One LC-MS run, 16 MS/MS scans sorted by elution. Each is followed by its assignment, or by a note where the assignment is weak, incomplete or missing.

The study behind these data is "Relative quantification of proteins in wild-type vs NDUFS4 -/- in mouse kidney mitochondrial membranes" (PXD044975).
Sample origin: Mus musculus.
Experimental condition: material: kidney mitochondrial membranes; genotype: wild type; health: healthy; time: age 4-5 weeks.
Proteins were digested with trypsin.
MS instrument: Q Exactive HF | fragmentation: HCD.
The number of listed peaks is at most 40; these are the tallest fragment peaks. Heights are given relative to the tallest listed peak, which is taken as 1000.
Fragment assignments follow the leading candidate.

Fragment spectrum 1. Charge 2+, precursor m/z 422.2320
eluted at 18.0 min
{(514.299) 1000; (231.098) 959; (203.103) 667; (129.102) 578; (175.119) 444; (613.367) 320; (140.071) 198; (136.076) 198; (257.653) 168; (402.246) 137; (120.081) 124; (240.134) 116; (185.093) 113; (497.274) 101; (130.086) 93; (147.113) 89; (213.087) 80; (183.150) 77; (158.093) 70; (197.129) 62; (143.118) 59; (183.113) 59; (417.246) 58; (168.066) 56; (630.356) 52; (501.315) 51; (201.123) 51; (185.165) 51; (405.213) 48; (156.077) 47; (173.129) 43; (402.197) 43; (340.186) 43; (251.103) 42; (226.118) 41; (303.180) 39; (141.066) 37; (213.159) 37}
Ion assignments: 175.12 (y_1 +R) | 417.25 (y_3 +LE) | 514.30 (y_4 +P) | 257.65 (y_4++) | 613.37 (y_5 +V) | 231.10 (b_2 +TE) | 158.09 (y_1-NH3) | 497.27 (y_4-NH3) | 213.09 (b_2-H2O) | 203.10 (a_2) | 197.13 (internal VP) | 340.19 (internal PLE)
Possible peptides:
1. TEVPLER (highly likely)
Precursor mass error: -0.4 ppm
Explained intensity: 62%
Residues whose order the peaks leave open: T1-E2, L5-E6

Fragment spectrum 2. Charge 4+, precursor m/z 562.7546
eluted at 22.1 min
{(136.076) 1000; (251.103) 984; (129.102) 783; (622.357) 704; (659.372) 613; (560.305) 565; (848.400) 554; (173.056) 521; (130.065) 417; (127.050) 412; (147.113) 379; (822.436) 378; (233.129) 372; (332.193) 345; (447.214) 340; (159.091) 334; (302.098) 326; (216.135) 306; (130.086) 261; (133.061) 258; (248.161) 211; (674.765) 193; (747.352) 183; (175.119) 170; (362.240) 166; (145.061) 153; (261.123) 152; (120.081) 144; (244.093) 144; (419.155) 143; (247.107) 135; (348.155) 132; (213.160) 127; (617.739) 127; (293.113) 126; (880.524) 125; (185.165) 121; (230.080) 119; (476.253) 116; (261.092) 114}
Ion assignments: 147.11 (y_1 +K) | 362.24 (y_3 +SK) | 622.36 (y_5 +PY) | 129.10 (y_1-H2O) | 130.09 (y_1-NH3) | 617.74 (b_10-H2O++) | 674.77 (b_11-H2O++) | 348.16 (internal PYS) | 476.25 (internal PYSK) | 136.08 (immonium Y) | 159.09 (immonium W)
Possible peptides:
1. EEEHHESTWSNPYPYSKK (about even)

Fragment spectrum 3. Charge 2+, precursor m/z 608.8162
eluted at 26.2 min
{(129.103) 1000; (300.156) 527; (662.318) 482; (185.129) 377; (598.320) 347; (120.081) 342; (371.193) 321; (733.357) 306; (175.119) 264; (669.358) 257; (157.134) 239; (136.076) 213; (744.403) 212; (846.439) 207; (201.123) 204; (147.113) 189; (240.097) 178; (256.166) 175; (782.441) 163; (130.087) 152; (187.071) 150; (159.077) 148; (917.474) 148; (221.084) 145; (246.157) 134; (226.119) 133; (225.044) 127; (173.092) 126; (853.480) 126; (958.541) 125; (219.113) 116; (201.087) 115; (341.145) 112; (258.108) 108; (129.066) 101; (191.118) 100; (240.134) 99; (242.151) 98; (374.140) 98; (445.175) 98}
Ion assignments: 147.11 (y_1 +K) | 662.32 (y_6) | 733.36 (y_7 +A) | 846.44 (y_8 +L) | 917.47 (y_9 +A) | 187.07 (b_2 +AD) | 300.16 (b_3 +I) | 371.19 (b_4 +A) | 129.10 (y_1-H2O) | 130.09 (y_1-NH3) | 201.12 (y_2-NH3) | 598.32 (y_6-CH4SO) | 669.36 (y_7-CH4SO) | 782.44 (y_8-CH4SO) | 853.48 (y_9-CH4SO) | 159.08 (a_2) | 256.17 (internal ALA) | 374.14 (internal PM(+15.99)E) | 445.18 (internal APM(+15.99)E)
Possible peptides:
1. ADIALAPM(+15.99)EAAK (almost certain)
Precursor mass error: +0.8 ppm
Explained intensity: 60%
Species: Mus musculus
Residues whose order the peaks leave open: A1-D2, P7-A11

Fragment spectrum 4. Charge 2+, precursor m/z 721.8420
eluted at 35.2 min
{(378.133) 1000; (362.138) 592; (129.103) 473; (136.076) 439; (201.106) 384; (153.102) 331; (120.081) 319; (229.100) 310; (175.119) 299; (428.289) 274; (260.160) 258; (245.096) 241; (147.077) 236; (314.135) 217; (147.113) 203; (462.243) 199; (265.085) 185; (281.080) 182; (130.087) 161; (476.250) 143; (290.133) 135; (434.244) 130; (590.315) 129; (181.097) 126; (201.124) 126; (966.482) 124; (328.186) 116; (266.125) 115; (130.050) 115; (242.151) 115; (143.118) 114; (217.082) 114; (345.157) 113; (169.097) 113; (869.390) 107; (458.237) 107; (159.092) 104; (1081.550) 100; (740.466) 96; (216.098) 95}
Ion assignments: 265.09 (y_2 +MD) | 362.14 (y_3 +P) | 266.13 (b_2 +HQ) | 869.39 (b_7) | 1081.55 (b_9 +LV)
Possible peptides:
1. HQQQSM(+15.99)LLVPMD (about even)

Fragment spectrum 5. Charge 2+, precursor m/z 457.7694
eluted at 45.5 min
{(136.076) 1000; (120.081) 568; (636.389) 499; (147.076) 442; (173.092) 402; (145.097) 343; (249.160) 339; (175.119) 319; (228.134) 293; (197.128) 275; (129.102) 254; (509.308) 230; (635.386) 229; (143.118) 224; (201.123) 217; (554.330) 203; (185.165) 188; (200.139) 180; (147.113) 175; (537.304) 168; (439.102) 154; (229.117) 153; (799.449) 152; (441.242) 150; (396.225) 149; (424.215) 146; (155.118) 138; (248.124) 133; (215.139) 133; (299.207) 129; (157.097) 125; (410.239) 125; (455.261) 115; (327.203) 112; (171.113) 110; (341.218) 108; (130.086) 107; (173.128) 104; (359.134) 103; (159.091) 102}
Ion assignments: 147.08 (y_2 +AG) | 248.12 (y_3 +T) | 157.10 (b_2 +VG) | 327.20 (b_4 +GI) | 441.24 (b_5 +N) | 554.33 (b_6 +L) | 424.22 (b_5-NH3) | 537.30 (b_6-NH3) | 129.10 (a_2) | 299.21 (a_4)
Possible peptides:
1. VGGINLLTAG (almost certain)
Precursor mass error: +1.1 ppm
Explained intensity: 20%
Species: Mus musculus
Residues whose order the peaks leave open: V1-G2, G3-I4, A9-G10

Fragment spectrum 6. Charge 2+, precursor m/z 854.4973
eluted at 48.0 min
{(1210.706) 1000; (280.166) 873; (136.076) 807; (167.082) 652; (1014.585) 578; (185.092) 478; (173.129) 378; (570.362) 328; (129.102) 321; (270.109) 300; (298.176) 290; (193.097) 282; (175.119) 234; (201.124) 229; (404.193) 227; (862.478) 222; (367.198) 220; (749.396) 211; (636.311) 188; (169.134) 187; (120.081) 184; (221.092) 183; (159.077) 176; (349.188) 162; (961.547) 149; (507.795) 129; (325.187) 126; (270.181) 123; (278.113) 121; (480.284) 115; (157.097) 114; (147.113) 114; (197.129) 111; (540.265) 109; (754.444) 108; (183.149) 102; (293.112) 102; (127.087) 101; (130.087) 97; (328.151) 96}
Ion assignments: 147.11 (y_1 +K) | 1014.59 (y_9) | 507.80 (y_9++) | 1210.71 (y_11 +PV) | 754.44 (y_14++ +PSL) | 201.12 (b_2 +SL) | 298.18 (b_3 +P) | 129.10 (y_1-H2O) | 130.09 (y_1-NH3) | 280.17 (b_3-H2O) | 367.20 (b_4-H2O) | 480.28 (b_5-H2O) | 173.13 (a_2) | 270.18 (a_3) | 157.10 (internal PS-CO) | 167.08 (internal PS-H2O) | 169.13 (internal PV-CO) | 185.09 (internal PS) | 197.13 (internal PV) | 540.27 (internal PALEE)
Possible peptides:
1. SLPSLPVPALEESLKK (highly likely)
Precursor mass error: -1.0 ppm
Explained intensity: 59%
Species: Mus musculus
Residues whose order the peaks leave open: S1-L2, S4-L5, P6-V7, P8-K15

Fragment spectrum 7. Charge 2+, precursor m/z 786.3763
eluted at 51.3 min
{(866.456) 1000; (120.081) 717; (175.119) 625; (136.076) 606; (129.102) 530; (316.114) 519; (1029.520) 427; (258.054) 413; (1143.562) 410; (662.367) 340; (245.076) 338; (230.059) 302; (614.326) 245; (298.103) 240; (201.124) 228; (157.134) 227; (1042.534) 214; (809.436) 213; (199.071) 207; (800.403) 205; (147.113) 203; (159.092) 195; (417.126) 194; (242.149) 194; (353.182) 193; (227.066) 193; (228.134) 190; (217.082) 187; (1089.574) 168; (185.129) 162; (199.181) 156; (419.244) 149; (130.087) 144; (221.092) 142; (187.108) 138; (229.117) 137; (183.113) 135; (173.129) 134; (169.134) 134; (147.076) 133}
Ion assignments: 175.12 (y_1 +R) | 419.24 (y_3 +ML) | 662.37 (y_6 +SGV) | 809.44 (y_7 +F) | 866.46 (y_8 +G) | 1029.52 (y_9 +Y) | 1143.56 (y_10 +N) | 245.08 (b_2 +ED) | 316.11 (b_3 +A) | 227.07 (b_2-H2O) | 298.10 (b_3-H2O) | 217.08 (a_2) | 157.13 (internal AL-CO) | 185.13 (internal AL) | 221.09 (internal YG) | 228.13 (internal LN) | 120.08 (immonium F) | 136.08 (immonium Y)
Possible peptides:
1. EDALNYGFSGVMLR (almost certain)
Precursor mass error: -4.4 ppm
Explained intensity: 59%
Species: Mus musculus
Residues whose order the peaks leave open: E1-D2, S9-V11, M12-L13

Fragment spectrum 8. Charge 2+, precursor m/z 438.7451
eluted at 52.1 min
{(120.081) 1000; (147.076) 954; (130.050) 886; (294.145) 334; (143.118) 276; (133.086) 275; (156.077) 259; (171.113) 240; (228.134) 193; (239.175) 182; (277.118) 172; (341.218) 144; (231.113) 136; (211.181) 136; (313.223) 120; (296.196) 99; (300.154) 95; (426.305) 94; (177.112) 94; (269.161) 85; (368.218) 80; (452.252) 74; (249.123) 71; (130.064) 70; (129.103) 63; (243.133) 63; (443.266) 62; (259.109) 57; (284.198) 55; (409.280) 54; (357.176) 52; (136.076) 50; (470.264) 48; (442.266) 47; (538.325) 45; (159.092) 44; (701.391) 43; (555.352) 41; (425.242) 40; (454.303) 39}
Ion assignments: 147.08 (y_1 +Q) | 294.15 (y_2 +F) | 171.11 (b_2 +LG) | 284.20 (b_3 +L) | 341.22 (b_4 +G) | 454.30 (b_5 +L) | 130.05 (y_1-NH3) | 277.12 (y_2-NH3) | 143.12 (a_2) | 313.22 (a_4) | 426.31 (a_5) | 228.13 (internal GLG) | 243.13 (internal LE) | 300.15 (internal GLE) | 120.08 (immonium F)
Possible peptides:
1. LGLGLEFQ (almost certain)
Precursor mass error: +0.4 ppm
Explained intensity: 68%
Species: Mus musculus
Residues whose order the peaks leave open: L1-G2

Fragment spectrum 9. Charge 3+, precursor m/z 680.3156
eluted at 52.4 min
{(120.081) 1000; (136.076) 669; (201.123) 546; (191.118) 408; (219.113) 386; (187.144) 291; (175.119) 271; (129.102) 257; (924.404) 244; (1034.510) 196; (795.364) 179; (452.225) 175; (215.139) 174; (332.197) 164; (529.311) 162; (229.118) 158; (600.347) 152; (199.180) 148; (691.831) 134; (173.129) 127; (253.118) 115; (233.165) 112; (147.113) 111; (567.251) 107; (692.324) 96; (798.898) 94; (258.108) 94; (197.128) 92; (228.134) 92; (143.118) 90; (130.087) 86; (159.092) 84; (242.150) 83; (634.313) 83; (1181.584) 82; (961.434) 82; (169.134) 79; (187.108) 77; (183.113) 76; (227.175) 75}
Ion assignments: 175.12 (y_1 +R) | 452.23 (y_3 +NY) | 567.25 (y_4 +N(+0.98)) | 795.36 (y_6 +DL) | 924.40 (y_7 +E) | 229.12 (b_2 +DI) | 201.12 (a_2) | 228.13 (internal GGI) | 258.11 (internal EAG) | 136.08 (immonium Y)
Possible peptides:
1. DIQEAGGIMTVEDLN(+0.98)NYR (highly likely)
Precursor mass error: -3.1 ppm
Explained intensity: 33%
Species: Mus musculus
Residues whose order the peaks leave open: D1-I2, Q3-V11, D13-L14, N16-Y17

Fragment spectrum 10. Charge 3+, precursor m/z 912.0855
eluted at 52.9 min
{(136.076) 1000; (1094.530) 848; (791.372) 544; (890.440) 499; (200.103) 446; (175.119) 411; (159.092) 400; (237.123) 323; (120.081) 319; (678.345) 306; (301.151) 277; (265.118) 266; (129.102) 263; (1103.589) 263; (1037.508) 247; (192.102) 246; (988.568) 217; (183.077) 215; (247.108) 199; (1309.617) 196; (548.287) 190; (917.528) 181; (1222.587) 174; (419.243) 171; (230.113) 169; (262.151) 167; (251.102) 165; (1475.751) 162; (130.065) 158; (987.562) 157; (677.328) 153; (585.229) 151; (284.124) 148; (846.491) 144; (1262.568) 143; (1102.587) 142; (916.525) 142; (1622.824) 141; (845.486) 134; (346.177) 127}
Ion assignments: 175.12 (y_1 +R) | 419.24 (y_3 +MI) | 548.29 (y_4 +E) | 677.33 (y_5 +E) | 791.37 (y_6 +N) | 1037.51 (y_8 +FV) | 1094.53 (y_9 +G) | 1222.59 (y_10 +Q) | 1309.62 (y_11 +S) | 265.12 (b_2 +YT) | 678.35 (b_6) | 1262.57 (b_11) | 247.11 (b_2-H2O) | 346.18 (b_3-H2O) | 237.12 (a_2) | 251.10 (internal YS) | 284.12 (internal APD) | 585.23 (internal PDAWD) | 120.08 (immonium F) | 136.08 (immonium Y) | 159.09 (immonium W)
Possible peptides:
1. YTVDKAPDAWDYSQGFVNEEMIR (almost certain)
Precursor mass error: -1.2 ppm
Explained intensity: 61%
Species: Mus musculus
Residues whose order the peaks leave open: Y1-T2, V3-A6, P7-D11, F16-V17, M21-I22

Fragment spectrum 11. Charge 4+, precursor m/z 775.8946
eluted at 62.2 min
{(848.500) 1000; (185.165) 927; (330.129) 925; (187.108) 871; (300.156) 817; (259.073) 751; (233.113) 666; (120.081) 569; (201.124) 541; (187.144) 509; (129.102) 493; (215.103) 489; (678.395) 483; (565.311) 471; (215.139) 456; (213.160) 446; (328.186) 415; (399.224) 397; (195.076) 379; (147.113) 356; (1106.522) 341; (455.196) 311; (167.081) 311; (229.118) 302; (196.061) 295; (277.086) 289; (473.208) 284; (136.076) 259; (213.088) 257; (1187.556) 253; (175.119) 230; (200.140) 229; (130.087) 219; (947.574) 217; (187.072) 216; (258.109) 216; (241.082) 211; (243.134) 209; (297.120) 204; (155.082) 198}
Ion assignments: 147.11 (y_1 +K) | 277.09 (b_2 +EM(+15.99)) | 129.10 (y_1-H2O) | 130.09 (y_1-NH3) | 213.09 (b_2-CH4SO) | 259.07 (b_2-H2O) | 473.21 (b_4-H2O)
Possible peptides:
1. EM(+15.99)ITLETTLEKLEGELQEANQSHQALK picked at isotope +1 (about even)

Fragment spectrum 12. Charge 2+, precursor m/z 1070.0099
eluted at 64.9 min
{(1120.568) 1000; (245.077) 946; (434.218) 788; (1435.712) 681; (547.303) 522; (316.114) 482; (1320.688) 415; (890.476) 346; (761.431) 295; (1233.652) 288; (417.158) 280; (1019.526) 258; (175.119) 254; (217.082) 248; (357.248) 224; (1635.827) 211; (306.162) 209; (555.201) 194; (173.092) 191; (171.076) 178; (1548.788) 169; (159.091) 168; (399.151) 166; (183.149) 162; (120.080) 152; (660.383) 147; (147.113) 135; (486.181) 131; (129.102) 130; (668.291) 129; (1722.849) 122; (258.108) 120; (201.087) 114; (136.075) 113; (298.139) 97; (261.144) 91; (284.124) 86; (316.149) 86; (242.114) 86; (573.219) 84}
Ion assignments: 175.12 (y_1 +R) | 306.16 (y_2 +M) | 434.22 (y_4 +GA) | 547.30 (y_5 +L) | 660.38 (y_6 +I) | 761.43 (y_7 +T) | 890.48 (y_8 +E) | 1019.53 (y_9 +E) | 1120.57 (y_10 +T) | 1233.65 (y_11 +I) | 1320.69 (y_12 +S) | 1435.71 (y_13 +D) | 1548.79 (y_14 +L) | 1635.83 (y_15 +S) | 1722.85 (y_16 +S) | 245.08 (b_2 +DE) | 316.11 (b_3 +A) | 417.16 (b_4 +T) | 399.15 (b_4-H2O) | 486.18 (b_5-H2O) | 573.22 (b_6-H2O) | 217.08 (a_2) | 173.09 (internal AT) | 201.09 (internal EA) | 298.14 (internal SLD-H2O) | 316.15 (internal SLD)
Possible peptides:
1. DEATSSLDSITEETILGAMR (almost certain)
Precursor mass error: +0.2 ppm
Explained intensity: 81%
Species: Mus musculus
Residues whose order the peaks leave open: D1-E2, G17-A18

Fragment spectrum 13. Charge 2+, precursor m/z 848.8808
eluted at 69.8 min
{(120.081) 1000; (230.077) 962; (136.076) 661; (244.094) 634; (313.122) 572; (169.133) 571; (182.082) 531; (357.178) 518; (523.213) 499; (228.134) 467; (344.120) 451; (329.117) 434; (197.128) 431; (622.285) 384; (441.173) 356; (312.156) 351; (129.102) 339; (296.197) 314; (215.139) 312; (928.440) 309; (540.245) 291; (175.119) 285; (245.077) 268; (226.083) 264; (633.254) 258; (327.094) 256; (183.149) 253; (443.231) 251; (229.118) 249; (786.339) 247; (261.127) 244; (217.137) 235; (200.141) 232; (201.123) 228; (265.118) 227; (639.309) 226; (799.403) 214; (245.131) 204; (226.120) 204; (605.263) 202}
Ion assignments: 182.08 (y_1 +Y) | 313.12 (y_2 +M) | 230.08 (b_2 +DN) | 344.12 (b_3 +N) | 441.17 (b_4 +P) | 540.25 (b_5 +V) | 639.31 (b_6 +V) | 786.34 (b_7 +M(+15.99)) | 327.09 (b_3-NH3) | 523.21 (b_5-NH3) | 622.29 (b_6-NH3) | 296.20 (internal PVV) | 357.18 (internal LEN) | 443.23 (internal PVVM(+15.99)) | 136.08 (immonium Y)
Possible peptides:
1. DNNPVVM(+15.99)LENELMY (highly likely)
Precursor mass error: -0.8 ppm
Explained intensity: 44%
Species: Mus musculus
Residues whose order the peaks leave open: D1-N2, L8-L12

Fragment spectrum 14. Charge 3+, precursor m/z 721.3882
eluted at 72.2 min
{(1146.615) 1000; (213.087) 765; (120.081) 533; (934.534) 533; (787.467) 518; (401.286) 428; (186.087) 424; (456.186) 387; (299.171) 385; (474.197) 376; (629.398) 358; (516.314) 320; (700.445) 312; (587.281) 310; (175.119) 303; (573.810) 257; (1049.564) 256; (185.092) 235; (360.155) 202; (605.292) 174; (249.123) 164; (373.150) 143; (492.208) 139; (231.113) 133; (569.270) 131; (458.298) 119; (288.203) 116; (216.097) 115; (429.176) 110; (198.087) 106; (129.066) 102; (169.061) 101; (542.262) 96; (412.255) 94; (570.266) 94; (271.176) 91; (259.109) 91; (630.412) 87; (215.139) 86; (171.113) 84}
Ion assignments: 175.12 (y_1 +R) | 288.20 (y_2 +I) | 401.29 (y_3 +L) | 516.31 (y_4 +D) | 629.40 (y_5 +I) | 787.47 (y_7 +SA) | 934.53 (y_8 +F) | 1049.56 (y_9 +D) | 1146.62 (y_10 +P) | 573.81 (y_10++) | 492.21 (b_4) | 605.29 (b_5 +I) | 271.18 (y_2-NH3) | 259.11 (b_2-H2O) | 373.15 (b_3-H2O) | 474.20 (b_4-H2O) | 587.28 (b_5-H2O) | 249.12 (a_2) | 171.11 (internal IG) | 185.09 (internal PD-CO) | 186.09 (internal GQ) | 198.09 (internal NT-H2O) | 213.09 (internal PD) | 215.14 (internal TI) | 216.10 (internal NT) | 299.17 (internal IGQ) | 360.16 (internal PDF) | 412.26 (internal IIGQ) | 120.08 (immonium F)
Possible peptides:
1. EFNTIIGQLPDFSAIDLIR (almost certain)
Precursor mass error: +0.4 ppm
Explained intensity: 84%
Species: Mus musculus
Residues whose order the peaks leave open: E1-T4, I6-L9, S13-A14

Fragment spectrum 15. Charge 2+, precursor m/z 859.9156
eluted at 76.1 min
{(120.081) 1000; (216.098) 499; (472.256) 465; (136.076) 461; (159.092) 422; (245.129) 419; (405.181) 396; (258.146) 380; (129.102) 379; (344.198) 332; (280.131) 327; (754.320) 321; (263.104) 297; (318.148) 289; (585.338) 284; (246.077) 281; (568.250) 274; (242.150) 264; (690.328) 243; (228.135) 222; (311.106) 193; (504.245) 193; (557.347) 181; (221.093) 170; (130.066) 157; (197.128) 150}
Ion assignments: 280.13 (y_2 +NF) | 258.15 (b_3 +SGL) | 405.18 (b_4 +M(+15.99)) | 568.25 (b_5 +Y) | 754.32 (b_6 +W) | 263.10 (y_2-NH3) | 504.25 (b_5-CH4SO) | 690.33 (b_6-CH4SO) | 216.10 (internal TN) | 228.14 (internal VQ) | 242.15 (internal QL) | 245.13 (internal PF) | 311.11 (internal M(+15.99)Y) | 318.15 (internal GLM(+15.99)) | 344.20 (internal PFV) | 472.26 (internal PFVQ) | 120.08 (immonium F) | 136.08 (immonium Y) | 159.09 (immonium W)
Possible peptides:
1. SGLM(+15.99)YWPFVQLTNF (more likely than not)

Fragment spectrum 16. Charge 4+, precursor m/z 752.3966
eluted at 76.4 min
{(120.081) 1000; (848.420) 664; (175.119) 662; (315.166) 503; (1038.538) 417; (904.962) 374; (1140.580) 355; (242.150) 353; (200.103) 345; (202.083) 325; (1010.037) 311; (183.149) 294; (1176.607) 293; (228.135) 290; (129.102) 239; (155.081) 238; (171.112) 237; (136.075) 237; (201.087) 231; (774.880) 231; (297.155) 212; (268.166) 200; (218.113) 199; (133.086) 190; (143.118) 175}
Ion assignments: 175.12 (y_1 +R) | 774.88 (y_11++) | 848.42 (y_12++ +F) | 904.96 (y_13++ +I) | 1010.04 (y_15++ +PL) | 1038.54 (y_16++ +G) | 1140.58 (y_18++ +GF) | 202.08 (b_2 +NS) | 315.17 (b_3 +L) | 297.16 (b_3-H2O) | 143.12 (internal LG-CO) | 155.08 (internal GP) | 171.11 (internal LG) | 228.14 (internal GAV) | 242.15 (internal LGA) | 268.17 (internal GPL) | 120.08 (immonium F) | 136.08 (immonium Y)
Possible peptides:
1. NSLLGAVAGFGPLIFWYYVFKTDRDR picked at isotope +1 (highly likely)
Explained intensity: 79%
Species: Mus musculus
Residues whose order the peaks leave open: N1-S2, L4-A8, G9-F10, P12-L13, W16-D25